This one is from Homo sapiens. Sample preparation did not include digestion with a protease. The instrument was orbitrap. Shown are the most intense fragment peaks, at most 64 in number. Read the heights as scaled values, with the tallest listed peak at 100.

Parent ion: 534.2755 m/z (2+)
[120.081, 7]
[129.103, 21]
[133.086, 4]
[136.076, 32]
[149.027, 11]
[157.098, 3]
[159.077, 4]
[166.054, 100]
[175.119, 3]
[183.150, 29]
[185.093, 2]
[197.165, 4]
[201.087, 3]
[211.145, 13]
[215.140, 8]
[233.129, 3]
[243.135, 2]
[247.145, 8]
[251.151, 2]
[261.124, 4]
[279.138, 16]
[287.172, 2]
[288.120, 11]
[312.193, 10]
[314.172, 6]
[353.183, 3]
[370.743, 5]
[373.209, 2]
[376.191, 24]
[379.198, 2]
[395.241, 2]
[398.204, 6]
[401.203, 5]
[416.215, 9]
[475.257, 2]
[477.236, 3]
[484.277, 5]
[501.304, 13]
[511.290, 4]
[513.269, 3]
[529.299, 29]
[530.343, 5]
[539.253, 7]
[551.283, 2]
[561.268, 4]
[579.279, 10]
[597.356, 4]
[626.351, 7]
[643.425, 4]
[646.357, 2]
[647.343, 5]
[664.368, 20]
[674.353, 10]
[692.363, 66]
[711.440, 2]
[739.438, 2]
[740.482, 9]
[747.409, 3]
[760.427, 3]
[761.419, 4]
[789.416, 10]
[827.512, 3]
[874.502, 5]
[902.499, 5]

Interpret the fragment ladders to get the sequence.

For the precursor at m/z 534.2755 in charge state 2+, the neutral mass is 1066.536 Da.

Reading from the C-terminal end, the y series starts at water plus a proton (19.018):
y1 166.054: +147.036 = M(+15.99)
y2 279.138: +113.084 = L/I
y3 376.191: +97.053 = P
y4 539.253: +163.062 = Y
From the last y ion up to MH+: 528.29 = a stretch of undetermined residues

With a proton (1.007) as the starting point, the b ladder from the N-terminus reads:
b? 287.172: +286.165 = a stretch of undetermined residues
b? 416.215: +129.043 = E
b? 529.299: +113.084 = L/I
b? 692.363: +163.064 = Y
b? 789.416: +97.053 = P
b? 902.499: +113.083 = L/I
MH+ less water exceeds the last b ion by 147.03, corresponding to M(+15.99)

These steps get as far as {286.165}ELYPLM[Oxidation], leaving the gaps open. L = Leu or Ile.

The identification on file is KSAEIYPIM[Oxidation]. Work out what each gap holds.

KSA weighs 286.164, for the gap of 286.165.
Its calculated mass is 1066.537 Da, and the precursor gives 1066.536.

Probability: 99%
Explained peaks:
y1+	166.054
y2+	279.138
y3+	376.191
y4+	539.253
b3+	287.172
b4+	416.215
b5+	529.299
b6+	692.363
b7+	789.416
b8+	902.499
y2-CH4SO+	215.140
y3-CH4SO+	312.193
y4-CH4SO+	475.257
b4-H2O+	398.204
b5-H2O+	511.290
b6-H2O+	674.353
a5+	501.304
a6+	664.368
a7+	761.419
a8+	874.502
internal SA	159.077
internal PI-CO	183.150
internal AE	201.087
internal PI	211.145
internal YP-CO	233.129
internal EI	243.135
internal YP	261.124
internal SAE	288.120
internal AEI	314.172
internal SAEI	401.203
internal AEIY	477.236
immonium Y	136.076